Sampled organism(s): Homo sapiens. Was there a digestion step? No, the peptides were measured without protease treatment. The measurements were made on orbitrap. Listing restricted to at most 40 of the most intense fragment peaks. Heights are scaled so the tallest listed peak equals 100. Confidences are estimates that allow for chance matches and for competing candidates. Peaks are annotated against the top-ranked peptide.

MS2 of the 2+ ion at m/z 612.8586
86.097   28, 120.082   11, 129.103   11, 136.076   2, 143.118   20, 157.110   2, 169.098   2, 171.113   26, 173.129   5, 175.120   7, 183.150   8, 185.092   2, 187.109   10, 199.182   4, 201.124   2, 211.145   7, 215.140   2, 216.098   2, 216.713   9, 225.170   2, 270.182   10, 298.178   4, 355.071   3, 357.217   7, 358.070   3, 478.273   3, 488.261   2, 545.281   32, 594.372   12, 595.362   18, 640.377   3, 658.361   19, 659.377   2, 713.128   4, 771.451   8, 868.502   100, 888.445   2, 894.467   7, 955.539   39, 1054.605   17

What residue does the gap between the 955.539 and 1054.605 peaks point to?
Gap: 99.066 | Match: valine (V) | Residue mass: 99.068

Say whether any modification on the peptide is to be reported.
No reportable modification.

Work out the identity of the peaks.
Imm-L/I (86.097) | a2 (143.118) | y1-H2O (157.110) | VS-H2O internal (169.098) | b2 (171.113) | y1 (175.120) | PL-CO internal (183.150) | SP internal (185.092) | VS internal (187.109) | PL internal (211.145) | b3 (270.182) | SPL internal (298.178) | b4 (357.217) | y9++ (478.273) | y4 (488.261) | y5 (545.281) | y6 (658.361) | y7 (771.451) | y8 (868.502) | y9 (955.539) | y10 (1054.605)

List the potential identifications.
1. AVVSPLLGGQQR (prob. 99%)